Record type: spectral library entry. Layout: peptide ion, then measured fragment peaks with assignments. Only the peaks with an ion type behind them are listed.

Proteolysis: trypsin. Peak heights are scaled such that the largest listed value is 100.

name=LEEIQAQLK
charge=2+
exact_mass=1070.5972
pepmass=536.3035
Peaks
215.143 / 100 [a2];
225.124 / 14 [b2-H2O];
243.134 / 50 [b2];
260.197 / 25 [y2];
313.188 / 18 [int. IQA];
370.247 / 16 [y3-H2O];
371.189 / 11 [int. EIQ];
371.232 / 34 [y3-NH3];
372.181 / 11 [b3];
388.255 / 15 [y3];
459.289 / 23 [y4];
570.327 / 35 [y5-NH3];
587.348 / 18 [y5];
684.345 / 15 [b6];
700.442 / 23 [y6];
829.482 / 43 [y7];
940.494 / 14 [y8-H2O];
958.519 / 16 [y8]
//
Assignment confidence: confident